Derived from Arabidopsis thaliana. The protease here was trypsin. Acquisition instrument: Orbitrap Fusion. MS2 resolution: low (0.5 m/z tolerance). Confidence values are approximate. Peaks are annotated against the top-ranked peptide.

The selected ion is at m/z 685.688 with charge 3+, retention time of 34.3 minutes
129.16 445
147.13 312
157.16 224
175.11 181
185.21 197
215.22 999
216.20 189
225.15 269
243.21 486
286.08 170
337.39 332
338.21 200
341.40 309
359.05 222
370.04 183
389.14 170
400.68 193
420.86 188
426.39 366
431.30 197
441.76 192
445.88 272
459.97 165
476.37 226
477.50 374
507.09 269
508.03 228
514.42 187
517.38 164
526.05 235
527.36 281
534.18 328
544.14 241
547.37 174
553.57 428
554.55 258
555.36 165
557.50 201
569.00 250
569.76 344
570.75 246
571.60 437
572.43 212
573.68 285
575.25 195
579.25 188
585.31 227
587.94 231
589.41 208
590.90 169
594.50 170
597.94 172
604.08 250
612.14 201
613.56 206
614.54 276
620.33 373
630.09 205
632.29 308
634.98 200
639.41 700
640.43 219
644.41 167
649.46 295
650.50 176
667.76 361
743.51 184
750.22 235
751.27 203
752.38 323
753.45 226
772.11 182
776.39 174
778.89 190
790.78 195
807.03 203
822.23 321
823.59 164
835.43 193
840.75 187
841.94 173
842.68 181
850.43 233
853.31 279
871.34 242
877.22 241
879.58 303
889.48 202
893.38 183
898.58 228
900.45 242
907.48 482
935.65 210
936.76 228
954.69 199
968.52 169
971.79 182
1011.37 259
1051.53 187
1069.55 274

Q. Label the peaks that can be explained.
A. y1 147.13; y3 389.14; y4 476.37; y5 639.41; y6 752.38; y7 853.31; y9 1069.55; y15++ 850.43; b2 243.21; y1-H2O 129.16; b2-H2O 225.15; a2 215.22; y5 13C 640.43

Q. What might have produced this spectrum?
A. ELIDTKNTADTTIYSIEK, confident

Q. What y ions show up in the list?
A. y1, y3, y4, y5, y6, y7, y9 and y15.

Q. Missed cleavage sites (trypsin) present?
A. The missed-cleavage count is 1, with no cut after K6.